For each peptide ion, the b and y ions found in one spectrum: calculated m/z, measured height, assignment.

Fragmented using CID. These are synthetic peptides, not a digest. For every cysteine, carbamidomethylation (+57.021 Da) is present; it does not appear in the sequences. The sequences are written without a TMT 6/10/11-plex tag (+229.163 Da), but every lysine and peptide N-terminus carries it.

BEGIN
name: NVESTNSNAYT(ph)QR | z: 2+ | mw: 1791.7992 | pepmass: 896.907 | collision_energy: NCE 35
MZ & Abundance & label \\
1618.6947 & 3 & b12 \\
1449.6006 & 5 & y12 \\
1350.5321 & 8 & y11 \\
1309.6222 & 37 & b10 \\
1221.4896 & 29 & y10 \\
1146.5588 & 17 & b9 \\
1134.4575 & 5 & y9 \\
1075.5217 & 24 & b8 \\
1033.4099 & 4 & y8 \\
961.4788 & 13 & b7 \\
919.3669 & 3 & y7 \\
874.4468 & 81 & b6 \\
832.3349 & 100 & y6 \\
760.4039 & 25 & b5 \\
725.3040 & 18 & y12^2 \\
718.2920 & 14 & y5 \\
675.7697 & 4 & y11^2 \\
659.3562 & 26 & b4 \\
647.2549 & 6 & y4 \\
611.2484 & 15 & y10^2 \\
572.3242 & 48 & b3 \\
567.7324 & 3 & y9^2 \\
517.2086 & 6 & y8^2 \\
484.1915 & 6 & y3 \\
460.1871 & 4 & y7^2 \\
443.2816 & 15 & b2 \\
344.2131 & 13 & b1 \\
303.1775 & 41 & y2 \\
END

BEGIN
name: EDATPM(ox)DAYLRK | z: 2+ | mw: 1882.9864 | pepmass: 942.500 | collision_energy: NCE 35
MZ & Abundance & label \\
1410.7612 & 9 & y10 \\
1239.5400 & 9 & b9 \\
1238.6765 & 9 & y8 \\
1005.4396 & 36 & b7 \\
879.5613 & 100 & y5 \\
763.3978 & 9 & y11^2 \\
705.8843 & 27 & y10^2 \\
646.3245 & 27 & b4 \\
545.2769 & 9 & b3 \\
474.2397 & 45 & b2 \\
376.2757 & 9 & y1 \\
END

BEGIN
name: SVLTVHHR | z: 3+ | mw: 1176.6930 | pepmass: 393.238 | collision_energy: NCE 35
MZ & Abundance & label \\
866.5297 & 10 & b6 \\
729.4708 & 38 & b5 \\
649.3528 & 16 & y5 \\
630.4024 & 48 & b4 \\
548.3052 & 28 & y4 \\
529.3547 & 36 & b3 \\
502.2979 & 41 & b7^2 \\
449.2368 & 100 & y3 \\
433.7685 & 36 & b6^2 \\
431.2563 & 2 & y7^2 \\
416.2707 & 28 & b2 \\
381.7221 & 34 & y6^2 \\
325.1801 & 24 & y5^2 \\
317.2022 & 3 & b1 \\
312.1779 & 52 & y2 \\
274.6562 & 26 & y4^2 \\
225.1220 & 60 & y3^2 \\
175.1190 & 48 & y1 \\
156.5926 & 5 & y2^2 \\
END

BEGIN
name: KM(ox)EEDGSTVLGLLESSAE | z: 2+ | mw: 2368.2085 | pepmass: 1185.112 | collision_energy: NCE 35
MZ & Abundance & label \\
1977.0615 & 2 & b14 \\
1848.0189 & 4 & b13 \\
1734.9348 & 15 & b12 \\
1621.8507 & 10 & b11 \\
1564.8292 & 35 & b10 \\
1506.7169 & 1 & y15 \\
1451.7452 & 29 & b9 \\
1377.6744 & 1 & y14 \\
1352.6768 & 9 & b8 \\
1262.6475 & 8 & y13 \\
1251.6292 & 6 & b7 \\
1164.5970 & 2 & b6 \\
1118.5940 & 2 & y11 \\
1111.5850 & 30 & b17^2 \\
1107.5757 & 74 & b5 \\
1076.0664 & 14 & b16^2 \\
1032.5504 & 32 & b15^2 \\
1017.5463 & 5 & y10 \\
992.5487 & 9 & b4 \\
989.0344 & 91 & b14^2 \\
924.5131 & 65 & b13^2 \\
918.4778 & 13 & y9 \\
867.9711 & 100 & b12^2 \\
863.5061 & 6 & b3 \\
811.4290 & 97 & b11^2 \\
805.3938 & 6 & y8 \\
782.9183 & 40 & b10^2 \\
748.3723 & 2 & y7 \\
734.4635 & 2 & b2 \\
726.3762 & 28 & b9^2 \\
635.2883 & 13 & y6 \\
587.4281 & 9 & b1 \\
522.2042 & 14 & y5 \\
393.1616 & 1 & y4 \\
END